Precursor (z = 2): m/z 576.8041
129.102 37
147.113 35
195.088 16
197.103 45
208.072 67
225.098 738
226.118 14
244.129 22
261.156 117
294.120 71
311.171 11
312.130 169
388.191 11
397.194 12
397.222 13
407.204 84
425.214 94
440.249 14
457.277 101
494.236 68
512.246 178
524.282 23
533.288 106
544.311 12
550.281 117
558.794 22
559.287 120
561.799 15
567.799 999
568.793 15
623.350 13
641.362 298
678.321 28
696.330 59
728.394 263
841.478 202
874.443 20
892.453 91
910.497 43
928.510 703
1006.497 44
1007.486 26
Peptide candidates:
1. SHSLSPSPVNK - very strong
Modified residues: none | Molecular formula: C49H81N15O17 | Monoisotopic mass: 1151.5935 Da | Precursor mass error: +0.1 ppm | Intensity explained: 92%
Labelled peaks: y1-H2O at 129.102 | y1 at 147.113 | a2 at 197.103 | b2 at 225.098 | y2-NH3 at 244.129 | y2 at 261.156 | b3-H2O at 294.120 | internal PVN at 311.171 | b3 at 312.130 | b8-H2O++ at 388.191 | b8++ at 397.194 | a4 at 397.222 | b4-H2O at 407.204 | b4 at 425.214 | y4-NH3 at 440.249 | y4 at 457.277 | b5-H2O at 494.236 | b5 at 512.246 | y10-H2O++ at 524.282 | y10++ at 533.288 | y5 at 544.311 | prec-H2O++ at 567.799 | y6-H2O at 623.350 | y6 at 641.362 | b7-H2O at 678.321 | b7 at 696.330 | y7 at 728.394 | y8 at 841.478 | b9-H2O at 874.443 | b9 at 892.453 | y9-H2O at 910.497 | y9 at 928.510 | b10 at 1006.497

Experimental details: Sample conditions: run type: standard. Fragmentation = HCD. No biological sample was used; the peptides were synthesised.